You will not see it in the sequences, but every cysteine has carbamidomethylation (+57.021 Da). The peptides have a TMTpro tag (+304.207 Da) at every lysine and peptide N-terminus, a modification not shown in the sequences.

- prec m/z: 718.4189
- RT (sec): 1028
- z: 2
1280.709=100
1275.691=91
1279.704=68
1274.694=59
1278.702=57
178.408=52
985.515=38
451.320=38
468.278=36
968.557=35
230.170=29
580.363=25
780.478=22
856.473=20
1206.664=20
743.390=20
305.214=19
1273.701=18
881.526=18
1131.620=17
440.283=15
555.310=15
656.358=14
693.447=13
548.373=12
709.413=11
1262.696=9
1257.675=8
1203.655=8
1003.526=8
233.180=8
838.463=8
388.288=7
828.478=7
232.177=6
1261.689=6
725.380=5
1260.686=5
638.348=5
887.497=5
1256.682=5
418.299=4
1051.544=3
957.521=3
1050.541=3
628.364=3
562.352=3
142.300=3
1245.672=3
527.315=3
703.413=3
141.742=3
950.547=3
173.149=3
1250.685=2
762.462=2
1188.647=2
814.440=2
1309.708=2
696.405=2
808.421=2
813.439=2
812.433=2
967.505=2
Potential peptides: {"YSTSLEK": "confident"}
Modifications: only the fixed ones
Calculated mass: 1434.8215 Da
Mass error: +1.2 ppm
Intensity explained: 37%
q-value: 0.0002
From protein: Spliceosome associated factor 3, U4/U6 recycling protein (SART3, Q15020)
Labelled peaks: 305.214 is intact tag; 440.283 is a1; 451.320 is y1; 468.278 is b1; 527.315 is a2; 555.310 is b2; 562.352 is y2-H2O; 580.363 is y2; 628.364 is a3; 638.348 is b3-H2O; 656.358 is b3; 693.447 is y3; 709.413 is precursor-H2O^2+; 725.380 is b4-H2O; 743.390 is b4; 762.462 is y4-H2O; 780.478 is y4; 828.478 is a5; 838.463 is b5-H2O; 856.473 is b5; 881.526 is y5; 950.547 is y6-H2O; 957.521 is a6; 967.505 is b6-H2O; 968.557 is y6; 985.515 is b6

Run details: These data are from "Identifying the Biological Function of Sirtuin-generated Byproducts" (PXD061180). The sample material stems from Homo sapiens. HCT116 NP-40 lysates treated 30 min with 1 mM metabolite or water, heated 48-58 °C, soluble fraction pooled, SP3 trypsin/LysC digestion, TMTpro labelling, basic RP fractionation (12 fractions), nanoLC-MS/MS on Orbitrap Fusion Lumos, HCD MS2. Experimental condition: strain: HCT116; material: cell lysate; extract: soluble fraction after 48-58 °C heat gradient; multiplexed treatments: water control, O-acetyl-ADP-ribose, ADP-ribose, nicotinamide, NAD, AMP (1 mM each). The sample was digested using trypsin. Recorded with HCD fragmentation (instrument: Orbitrap Fusion Lumos).